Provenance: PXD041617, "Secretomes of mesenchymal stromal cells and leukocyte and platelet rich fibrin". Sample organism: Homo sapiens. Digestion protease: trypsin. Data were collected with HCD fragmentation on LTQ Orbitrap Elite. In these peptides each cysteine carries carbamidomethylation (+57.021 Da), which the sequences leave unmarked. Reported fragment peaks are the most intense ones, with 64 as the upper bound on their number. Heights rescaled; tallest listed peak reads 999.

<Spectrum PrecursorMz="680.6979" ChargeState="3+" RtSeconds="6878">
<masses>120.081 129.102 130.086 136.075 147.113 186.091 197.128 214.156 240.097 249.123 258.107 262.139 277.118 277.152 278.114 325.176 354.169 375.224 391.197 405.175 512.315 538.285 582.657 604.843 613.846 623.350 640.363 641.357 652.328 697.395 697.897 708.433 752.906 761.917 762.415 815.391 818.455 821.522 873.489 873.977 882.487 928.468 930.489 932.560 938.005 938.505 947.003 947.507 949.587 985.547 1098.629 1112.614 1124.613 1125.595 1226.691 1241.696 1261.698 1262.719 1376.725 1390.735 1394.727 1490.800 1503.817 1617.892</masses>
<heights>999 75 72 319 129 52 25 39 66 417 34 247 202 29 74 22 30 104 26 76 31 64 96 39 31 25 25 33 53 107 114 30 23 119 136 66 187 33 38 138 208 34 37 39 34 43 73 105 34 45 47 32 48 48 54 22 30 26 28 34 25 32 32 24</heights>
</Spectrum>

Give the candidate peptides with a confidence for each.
{"FEQLELRPVLYNYLDK": "99%"}

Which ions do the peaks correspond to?
147.113 y1; 262.139 y2; 375.224 y3; 538.285 y4; 652.328 y5; 815.391 y6; 928.468 y7; 697.395 y11++; 761.917 y12++; 818.455 y13++; 882.487 y14++; 947.003 y15++; 277.118 b2; 405.175 b3; 1112.614 b9; 129.102 y1-H2O; 130.086 y1-NH3; 752.906 y12-H2O++; 1617.892 y13-H2O; 873.489 y14-H2O++; 873.977 y14-NH3++; 938.005 y15-H2O++; 938.505 y15-NH3++; 604.843 b10-NH3++; 249.123 a2; 197.128 int(PV); 240.097 int(EQ-H2O); 258.107 int(EQ); 277.152 int(LY); 278.114 int(YN); 391.197 int(LYN); 512.315 int(LELR); 120.081 imm. F; 136.075 imm. Y; 697.897 y11++ iso1; 762.415 y12++ iso1; 947.507 y15++ iso1

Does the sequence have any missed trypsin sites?
No, none.

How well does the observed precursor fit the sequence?
Calculation gives m/z 680.6982, hence an error of -0.4 ppm.

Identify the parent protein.
Complement C4-A (C4A, P0C0L4), residues 846 to 861; the same sequence is also encoded elsewhere (other genes: 1).

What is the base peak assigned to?
m/z 120.081, ion imm. F, the immonium ion of phenylalanine.